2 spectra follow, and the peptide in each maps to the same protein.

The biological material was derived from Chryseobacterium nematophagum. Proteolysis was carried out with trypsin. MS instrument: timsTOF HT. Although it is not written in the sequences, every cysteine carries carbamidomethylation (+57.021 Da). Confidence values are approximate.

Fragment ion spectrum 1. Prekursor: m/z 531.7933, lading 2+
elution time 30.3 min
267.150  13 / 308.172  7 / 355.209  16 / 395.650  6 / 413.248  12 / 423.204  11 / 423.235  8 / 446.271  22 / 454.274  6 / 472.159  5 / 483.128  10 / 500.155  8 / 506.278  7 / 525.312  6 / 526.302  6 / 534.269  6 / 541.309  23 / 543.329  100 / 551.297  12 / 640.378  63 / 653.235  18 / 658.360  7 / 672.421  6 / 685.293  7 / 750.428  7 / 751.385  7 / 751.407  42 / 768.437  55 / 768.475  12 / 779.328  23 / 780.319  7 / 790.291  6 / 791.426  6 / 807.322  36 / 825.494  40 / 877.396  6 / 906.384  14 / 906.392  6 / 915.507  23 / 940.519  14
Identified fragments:
| m/z | ion |
|---|---|
| 640.378 | y6 |
| 768.437 | y7 |
| 751.407 | y7-NH3 |
| 915.507 | y8 |
| 541.309 | y5 |
| 355.209 | y3 |
| 267.150 | a2 |
| 423.204 | b3 |
| 423.235 | VSVH internal |
| 308.172 | VHA internal |
| 750.428 | y7-H2O |
| 454.274 | y4 |
Possible identities:
1. FFQVSVHAK (99%)
Probable second peptide in the scan: CDSHLGHVFEDGPKPTGLR/4 at m/z 531.26, with y4 446.271, b4 500.155, y5 543.329, y7 768.475, b7 807.322, y8 825.494, b8 906.392, y9 940.519

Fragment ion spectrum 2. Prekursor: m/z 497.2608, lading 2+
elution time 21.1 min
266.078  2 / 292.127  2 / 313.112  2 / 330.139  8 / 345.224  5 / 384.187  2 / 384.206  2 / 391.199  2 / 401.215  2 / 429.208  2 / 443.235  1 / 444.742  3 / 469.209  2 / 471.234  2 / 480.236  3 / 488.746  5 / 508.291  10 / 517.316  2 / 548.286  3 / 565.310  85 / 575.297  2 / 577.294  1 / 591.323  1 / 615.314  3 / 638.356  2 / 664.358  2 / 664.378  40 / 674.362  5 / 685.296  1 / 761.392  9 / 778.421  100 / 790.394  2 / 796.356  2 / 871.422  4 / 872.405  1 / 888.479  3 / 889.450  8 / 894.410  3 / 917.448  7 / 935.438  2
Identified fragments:
| m/z | ion |
|---|---|
| 778.421 | y7 |
| 565.310 | y5 |
| 664.378 | y6 |
| 508.291 | y4 |
| 761.392 | y7-NH3 |
| 889.450 | y8-NH3 |
| 330.139 | b3 |
| 488.746 | parent-NH3++ |
| 345.224 | y3 |
| 548.286 | y5-NH3 |
| 391.199 | VGYA internal |
| 401.215 | a4 |
| 313.112 | b3-NH3 |
| 429.208 | b4 |
| 469.209 | b5-NH3 |
Possible identities:
1. SQNVGYAVR (99%)

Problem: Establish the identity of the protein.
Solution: Thiol-activated cytolysin (D1631_06400, A0A3M7L8Z7).

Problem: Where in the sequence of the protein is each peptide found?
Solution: FFQVSVHAK (221-229), SQNVGYAVR (479-487).

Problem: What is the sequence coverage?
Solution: Covered: 18 of 537 residues = 3%.